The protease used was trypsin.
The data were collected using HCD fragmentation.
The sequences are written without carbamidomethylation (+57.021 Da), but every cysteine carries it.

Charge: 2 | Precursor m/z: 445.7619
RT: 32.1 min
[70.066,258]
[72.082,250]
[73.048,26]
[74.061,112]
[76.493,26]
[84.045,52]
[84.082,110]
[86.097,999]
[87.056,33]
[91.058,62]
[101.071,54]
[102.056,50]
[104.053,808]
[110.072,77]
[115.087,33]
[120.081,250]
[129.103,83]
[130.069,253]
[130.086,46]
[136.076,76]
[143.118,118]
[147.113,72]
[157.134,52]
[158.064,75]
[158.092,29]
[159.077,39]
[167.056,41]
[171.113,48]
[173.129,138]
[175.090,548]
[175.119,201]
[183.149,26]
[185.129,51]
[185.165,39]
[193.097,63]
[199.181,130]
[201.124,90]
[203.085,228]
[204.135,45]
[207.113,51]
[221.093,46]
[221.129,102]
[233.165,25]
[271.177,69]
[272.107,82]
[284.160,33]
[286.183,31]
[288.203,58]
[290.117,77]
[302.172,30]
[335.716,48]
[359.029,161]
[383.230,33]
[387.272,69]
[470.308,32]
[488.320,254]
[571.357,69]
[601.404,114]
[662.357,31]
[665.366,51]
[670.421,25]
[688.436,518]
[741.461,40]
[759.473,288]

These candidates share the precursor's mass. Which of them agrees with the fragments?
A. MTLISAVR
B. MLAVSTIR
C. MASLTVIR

Candidate C, MASLTVIR.

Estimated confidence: 0.99
Peak identities: 175.119 is y1 | 288.203 is y2 | 387.272 is y3 | 488.320 is y4 | 601.404 is y5 | 688.436 is y6 | 759.473 is y7 | 203.085 is b2 | 290.117 is b3 | 158.092 is y1-NH3 | 271.177 is y2-NH3 | 470.308 is y4-H2O | 670.421 is y6-H2O | 335.716 is y6-H2O²⁺ | 741.461 is y7-H2O | 272.107 is b3-H2O | 175.090 is a2 | 159.077 is int. AS | 173.129 is int. SL-CO | 201.124 is int. SL | 284.160 is int. SLT-H2O | 302.172 is int. SLT | 72.082 is V immonium | 74.061 is T immonium | 86.097 is L/I immonium | 104.053 is M immonium